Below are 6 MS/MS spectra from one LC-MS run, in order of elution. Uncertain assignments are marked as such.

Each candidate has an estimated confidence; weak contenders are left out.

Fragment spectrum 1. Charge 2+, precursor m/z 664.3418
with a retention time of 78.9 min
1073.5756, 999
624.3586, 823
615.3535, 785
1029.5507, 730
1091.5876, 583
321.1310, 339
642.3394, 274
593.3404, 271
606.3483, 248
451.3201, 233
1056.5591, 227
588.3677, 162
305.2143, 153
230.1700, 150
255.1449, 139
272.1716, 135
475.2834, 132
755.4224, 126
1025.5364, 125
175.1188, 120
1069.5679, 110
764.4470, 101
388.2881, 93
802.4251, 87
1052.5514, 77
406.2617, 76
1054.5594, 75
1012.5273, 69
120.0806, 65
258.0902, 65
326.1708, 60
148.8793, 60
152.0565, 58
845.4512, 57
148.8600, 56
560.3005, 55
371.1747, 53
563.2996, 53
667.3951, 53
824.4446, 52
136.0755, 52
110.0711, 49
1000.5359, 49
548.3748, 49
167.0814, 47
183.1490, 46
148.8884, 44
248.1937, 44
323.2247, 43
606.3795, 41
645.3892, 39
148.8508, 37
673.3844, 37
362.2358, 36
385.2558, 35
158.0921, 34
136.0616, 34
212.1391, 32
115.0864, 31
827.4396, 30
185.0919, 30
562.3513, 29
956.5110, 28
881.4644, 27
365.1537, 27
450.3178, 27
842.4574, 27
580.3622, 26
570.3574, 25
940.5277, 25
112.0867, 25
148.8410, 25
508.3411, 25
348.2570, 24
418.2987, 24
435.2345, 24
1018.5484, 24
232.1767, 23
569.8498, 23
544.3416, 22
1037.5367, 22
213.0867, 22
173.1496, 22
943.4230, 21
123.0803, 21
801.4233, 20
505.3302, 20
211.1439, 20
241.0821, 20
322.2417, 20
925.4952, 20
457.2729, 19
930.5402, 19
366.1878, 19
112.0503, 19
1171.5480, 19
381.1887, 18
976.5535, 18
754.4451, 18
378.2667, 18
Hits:
1. (tmtpro)-TS(ph)LPC(cam)IPR: near certain
Peak assignments: {"615.35": "parent-98(2+)", "642.34": "y5", "588.37": "b3-98", "305.21": "whole tag", "255.14": "y2-17", "272.17": "y2", "475.28": "b2-98", "755.42": "y6", "175.12": "y1", "406.26": "b1", "845.45": "b5-98", "371.17": "int(LPC(cam))", "824.44": "y7-98", "385.26": "y3", "158.09": "y1-17", "112.09": "imm(R-17)", "943.42": "b5", "378.27": "a1"}

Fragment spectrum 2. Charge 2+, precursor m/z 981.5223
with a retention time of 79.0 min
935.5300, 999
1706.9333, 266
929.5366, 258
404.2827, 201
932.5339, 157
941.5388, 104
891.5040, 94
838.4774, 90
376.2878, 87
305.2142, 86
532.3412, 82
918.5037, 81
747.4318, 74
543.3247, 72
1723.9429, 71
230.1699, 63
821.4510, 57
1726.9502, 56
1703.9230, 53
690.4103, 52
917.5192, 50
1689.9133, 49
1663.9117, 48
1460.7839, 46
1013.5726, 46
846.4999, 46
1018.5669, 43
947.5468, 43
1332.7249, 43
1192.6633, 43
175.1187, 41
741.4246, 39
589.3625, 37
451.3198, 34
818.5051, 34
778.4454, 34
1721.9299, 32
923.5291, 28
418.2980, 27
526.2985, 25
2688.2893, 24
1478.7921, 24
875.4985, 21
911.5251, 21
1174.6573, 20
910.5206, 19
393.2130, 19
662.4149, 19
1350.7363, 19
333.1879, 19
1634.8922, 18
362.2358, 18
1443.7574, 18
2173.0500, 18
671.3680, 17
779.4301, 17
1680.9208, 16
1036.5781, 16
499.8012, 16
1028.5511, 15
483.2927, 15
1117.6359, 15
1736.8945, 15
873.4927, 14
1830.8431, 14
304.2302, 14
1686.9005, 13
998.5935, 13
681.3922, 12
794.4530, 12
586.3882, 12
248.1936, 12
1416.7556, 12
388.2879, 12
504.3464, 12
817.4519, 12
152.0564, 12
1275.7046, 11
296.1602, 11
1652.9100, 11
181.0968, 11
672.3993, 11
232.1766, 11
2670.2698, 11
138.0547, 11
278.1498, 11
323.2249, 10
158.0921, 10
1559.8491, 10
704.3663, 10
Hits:
1. (tmtpro)-VQGTGVT(ph)PPPTPLGTR: near certain
Peak assignments: {"935.53": "y9", "929.54": "b7-98", "404.28": "b1", "932.53": "parent-98(2+)", "838.48": "y8", "376.29": "a1", "305.21": "whole tag", "532.34": "b2", "918.50": "y9-17", "747.43": "b5", "543.32": "y5", "821.45": "y8-17", "690.41": "b4", "917.52": "y9-18", "1460.78": "y15-98", "846.50": "b6", "1018.57": "y10-98", "1332.72": "y14-98", "175.12": "y1", "741.42": "y7", "589.36": "b3", "818.51": "a6", "526.30": "y5-17", "1174.66": "y12-98", "393.21": "int(PPPT)", "662.41": "a4", "333.19": "y3", "1117.64": "y11-98", "504.35": "a2", "1275.70": "y13-98", "296.16": "int(PPT)", "672.40": "b4-18", "278.15": "int(PPT-18)", "158.09": "y1-17"}

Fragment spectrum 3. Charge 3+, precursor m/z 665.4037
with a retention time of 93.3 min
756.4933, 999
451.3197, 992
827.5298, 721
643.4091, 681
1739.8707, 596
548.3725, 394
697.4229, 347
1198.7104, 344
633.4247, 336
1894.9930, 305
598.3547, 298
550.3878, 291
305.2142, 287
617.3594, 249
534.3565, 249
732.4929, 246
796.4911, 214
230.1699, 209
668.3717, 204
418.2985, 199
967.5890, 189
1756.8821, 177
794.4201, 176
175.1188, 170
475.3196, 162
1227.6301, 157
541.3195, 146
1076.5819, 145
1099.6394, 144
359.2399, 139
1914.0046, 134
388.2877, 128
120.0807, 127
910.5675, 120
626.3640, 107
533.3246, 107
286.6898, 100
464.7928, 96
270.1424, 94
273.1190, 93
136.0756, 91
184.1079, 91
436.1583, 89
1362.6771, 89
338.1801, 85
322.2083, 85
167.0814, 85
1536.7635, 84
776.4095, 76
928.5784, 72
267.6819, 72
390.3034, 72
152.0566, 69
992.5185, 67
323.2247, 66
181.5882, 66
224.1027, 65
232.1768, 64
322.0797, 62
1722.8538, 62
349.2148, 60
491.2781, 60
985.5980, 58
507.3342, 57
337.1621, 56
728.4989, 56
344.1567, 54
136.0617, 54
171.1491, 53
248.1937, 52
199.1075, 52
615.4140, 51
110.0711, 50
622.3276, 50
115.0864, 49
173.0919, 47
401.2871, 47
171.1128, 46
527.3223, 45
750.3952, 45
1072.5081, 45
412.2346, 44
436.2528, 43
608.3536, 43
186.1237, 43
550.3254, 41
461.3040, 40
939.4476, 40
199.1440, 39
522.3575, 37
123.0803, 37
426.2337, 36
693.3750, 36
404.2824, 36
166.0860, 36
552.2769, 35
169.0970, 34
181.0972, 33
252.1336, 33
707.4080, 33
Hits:
1. (tmtpro)-LGPALATGNVVVM(ox)K(tmtpro): near certain
Peak assignments: {"756.49": "b5", "451.32": "y1", "827.53": "b6", "643.41": "b4", "697.42": "y3", "1198.71": "b10", "633.42": "y3-64", "598.35": "y2", "305.21": "whole tag", "534.36": "y2-64", "732.49": "y4-64", "796.49": "y4", "418.30": "b1", "967.59": "b8-18", "475.32": "b2", "1099.64": "b9", "910.57": "b7-18", "273.12": "int(TGN)", "928.58": "b7", "390.30": "a1", "349.21": "y3(2+)", "985.60": "b8", "728.50": "a5", "344.16": "int(ATGN)", "615.41": "a4"}

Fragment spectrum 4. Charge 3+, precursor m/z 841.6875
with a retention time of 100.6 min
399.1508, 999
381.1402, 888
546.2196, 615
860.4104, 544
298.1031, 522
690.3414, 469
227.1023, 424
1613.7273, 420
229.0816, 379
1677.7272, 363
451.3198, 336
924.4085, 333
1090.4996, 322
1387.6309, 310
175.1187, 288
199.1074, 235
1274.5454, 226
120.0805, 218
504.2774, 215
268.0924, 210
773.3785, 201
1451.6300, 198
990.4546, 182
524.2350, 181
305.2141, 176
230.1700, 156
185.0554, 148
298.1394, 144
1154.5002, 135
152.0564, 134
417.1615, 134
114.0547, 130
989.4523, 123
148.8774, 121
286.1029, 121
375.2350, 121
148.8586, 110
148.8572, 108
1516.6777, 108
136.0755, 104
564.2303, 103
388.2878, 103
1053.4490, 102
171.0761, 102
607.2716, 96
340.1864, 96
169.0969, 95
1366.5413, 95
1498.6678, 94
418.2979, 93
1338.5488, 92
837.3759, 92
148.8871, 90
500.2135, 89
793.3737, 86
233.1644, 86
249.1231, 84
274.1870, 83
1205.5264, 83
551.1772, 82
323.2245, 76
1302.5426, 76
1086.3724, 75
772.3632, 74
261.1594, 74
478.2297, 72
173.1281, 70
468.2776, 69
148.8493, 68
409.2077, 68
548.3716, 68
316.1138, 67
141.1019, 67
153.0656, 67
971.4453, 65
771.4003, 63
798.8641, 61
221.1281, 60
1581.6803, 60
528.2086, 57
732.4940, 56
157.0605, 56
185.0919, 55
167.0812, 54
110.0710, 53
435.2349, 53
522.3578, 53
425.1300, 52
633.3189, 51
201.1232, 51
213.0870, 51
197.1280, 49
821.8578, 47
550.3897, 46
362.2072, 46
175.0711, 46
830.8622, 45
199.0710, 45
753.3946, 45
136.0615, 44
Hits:
1. (ac)-ADSTFLAPELS(ph)DTESM(ox)GEETVR: very likely
2. (ac)-ADSTFLAPELSDT(ph)ESM(ox)GEETVR: long shot
Peak assignments for the leading candidate: {"399.15": "b4-18", "546.22": "b5-18", "860.41": "y8-64", "298.10": "b3-18", "690.34": "y6", "229.08": "b2", "1677.73": "y15-98", "924.41": "y8", "1090.50": "y10-64", "175.12": "y1", "120.08": "imm(F)", "504.28": "y4", "773.38": "y7-64", "1451.63": "y13-98", "298.14": "int(APE)", "1154.50": "y10", "417.16": "b4", "114.05": "b1", "989.45": "y9-64", "375.24": "y3", "564.23": "b5", "1053.45": "y9", "340.19": "int(PEL)", "1338.55": "y12-98", "837.38": "y7", "274.19": "y2", "1205.53": "y11-64", "316.11": "b3", "633.32": "y5", "362.21": "int(TFL)"}

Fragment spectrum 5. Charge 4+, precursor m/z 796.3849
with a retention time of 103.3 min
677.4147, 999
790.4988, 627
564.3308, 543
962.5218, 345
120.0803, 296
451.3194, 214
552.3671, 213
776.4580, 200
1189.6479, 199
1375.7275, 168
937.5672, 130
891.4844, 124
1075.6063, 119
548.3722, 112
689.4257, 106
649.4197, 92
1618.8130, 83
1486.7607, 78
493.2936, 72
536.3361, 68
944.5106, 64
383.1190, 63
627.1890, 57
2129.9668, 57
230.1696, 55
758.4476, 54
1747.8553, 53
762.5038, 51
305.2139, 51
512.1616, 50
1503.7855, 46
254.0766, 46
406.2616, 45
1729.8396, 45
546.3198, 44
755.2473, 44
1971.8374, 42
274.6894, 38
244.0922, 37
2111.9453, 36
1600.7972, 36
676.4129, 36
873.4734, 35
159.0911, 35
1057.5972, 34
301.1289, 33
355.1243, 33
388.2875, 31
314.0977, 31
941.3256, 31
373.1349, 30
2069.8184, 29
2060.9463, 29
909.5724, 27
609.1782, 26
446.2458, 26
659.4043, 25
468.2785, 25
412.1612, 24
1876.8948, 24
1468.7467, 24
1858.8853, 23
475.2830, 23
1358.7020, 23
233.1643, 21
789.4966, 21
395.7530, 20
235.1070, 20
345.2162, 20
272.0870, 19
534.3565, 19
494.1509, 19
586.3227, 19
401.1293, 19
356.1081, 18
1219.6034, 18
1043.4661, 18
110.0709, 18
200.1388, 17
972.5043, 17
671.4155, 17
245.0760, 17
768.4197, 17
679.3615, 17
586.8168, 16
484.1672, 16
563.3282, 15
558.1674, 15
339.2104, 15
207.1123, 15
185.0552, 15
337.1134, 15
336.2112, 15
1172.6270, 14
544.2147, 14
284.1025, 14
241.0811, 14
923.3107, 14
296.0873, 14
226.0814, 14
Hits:
1. (tmtpro)-TSALLFSS(ph)DEEDQWNIADSHTK(tmtpro): toss-up
2. (tmtpro)-TSALLFS(ph)SDEEDQWNIADSHTK(tmtpro): toss-up
Peak assignments for the leading candidate: {"677.41": "b4", "790.50": "b5", "564.33": "b3", "962.52": "y6", "120.08": "imm(F)", "451.32": "y1", "552.37": "y2", "776.46": "y4", "1189.65": "y8", "1375.73": "y9", "937.57": "b6", "891.48": "y5", "1075.61": "y7", "689.43": "y3", "649.42": "a4", "1618.81": "y11", "1486.76": "y10-17", "493.29": "b2", "536.34": "a3", "944.51": "y6-18", "758.45": "y4-18", "1747.86": "y12", "762.50": "a5", "305.21": "whole tag", "1503.79": "y10", "406.26": "b1", "1729.84": "y12-18", "546.32": "b3-18", "244.09": "int(DQ)", "1600.80": "y11-18", "873.47": "y5-18", "159.09": "imm(W)", "1057.60": "y7-18", "301.13": "int(WN)", "355.12": "int(EDQ-18)", "373.13": "int(EDQ)", "2060.95": "y15-98", "909.57": "a6", "446.25": "y5(2+)", "659.40": "b4-18", "1876.89": "y13", "1858.89": "y13-18", "475.28": "b2-18", "1358.70": "y9-17", "235.11": "int(FS)", "345.22": "y3(2+)", "534.36": "y2-18", "586.32": "y8-18(2+)", "110.07": "imm(H)", "671.42": "y3-18", "245.08": "int(DE)", "679.36": "y9-18(2+)", "586.82": "y8-17(2+)", "207.11": "int(FS-28)", "336.21": "y3-18(2+)", "1172.63": "y8-17", "544.21": "int(DQWN)"}

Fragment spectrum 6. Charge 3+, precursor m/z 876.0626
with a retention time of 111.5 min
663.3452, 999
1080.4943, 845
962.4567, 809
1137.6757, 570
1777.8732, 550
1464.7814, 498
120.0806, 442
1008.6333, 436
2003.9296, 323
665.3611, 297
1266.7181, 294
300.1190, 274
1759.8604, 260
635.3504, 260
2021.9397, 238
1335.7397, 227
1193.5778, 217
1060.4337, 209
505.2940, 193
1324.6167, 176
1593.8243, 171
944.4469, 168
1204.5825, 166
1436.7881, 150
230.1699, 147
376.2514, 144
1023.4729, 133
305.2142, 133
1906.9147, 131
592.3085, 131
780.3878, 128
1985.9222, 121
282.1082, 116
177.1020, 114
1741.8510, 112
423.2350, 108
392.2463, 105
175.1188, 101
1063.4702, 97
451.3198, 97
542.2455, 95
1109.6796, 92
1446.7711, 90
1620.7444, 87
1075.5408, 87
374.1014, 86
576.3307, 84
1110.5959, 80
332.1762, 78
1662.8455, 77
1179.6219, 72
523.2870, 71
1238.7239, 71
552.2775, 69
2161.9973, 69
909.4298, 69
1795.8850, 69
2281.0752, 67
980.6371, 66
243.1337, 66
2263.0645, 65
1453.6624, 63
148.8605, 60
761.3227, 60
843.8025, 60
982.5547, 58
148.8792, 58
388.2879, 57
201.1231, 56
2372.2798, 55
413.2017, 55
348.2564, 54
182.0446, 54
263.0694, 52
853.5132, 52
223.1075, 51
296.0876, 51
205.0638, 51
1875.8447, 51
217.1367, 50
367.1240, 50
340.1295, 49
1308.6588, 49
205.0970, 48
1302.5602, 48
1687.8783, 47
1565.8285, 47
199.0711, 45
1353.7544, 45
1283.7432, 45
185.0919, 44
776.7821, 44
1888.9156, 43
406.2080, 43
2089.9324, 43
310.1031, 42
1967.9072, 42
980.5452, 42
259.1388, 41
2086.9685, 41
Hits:
1. (tmtpro)-SMS(ph)APSDLEMIGNEDLEFTR: near certain
Peak assignments: {"663.35": "b4-98", "1080.49": "y9", "962.46": "b7-98", "120.08": "imm(F)", "665.36": "y5", "300.12": "int(PSD)", "1193.58": "y10", "1060.43": "b7", "1324.62": "y11", "1204.58": "b9-98", "1023.47": "y8", "305.21": "whole tag", "592.31": "b3-98", "780.39": "y6", "282.11": "int(PSD-18)", "423.24": "y3", "392.25": "b1", "175.12": "y1", "1063.47": "y9-17", "542.25": "int(PSDLE)", "1075.54": "b8-98", "523.29": "b2", "552.28": "y4", "909.43": "y7", "1453.66": "y12", "761.32": "b4", "413.20": "int(PSDL)", "1302.56": "b9", "406.21": "y3-17", "259.14": "y2-17"}

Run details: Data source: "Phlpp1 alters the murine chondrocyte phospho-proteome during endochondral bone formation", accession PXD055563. Taxonomy: Mus musculus. Conditions of this sample: material: chondrocytes; extract: phosphopeptide enriched (Fe-NTA); fraction: 09. The digest was prepared with trypsin. For these measurements the instrument was Orbitrap Fusion Lumos.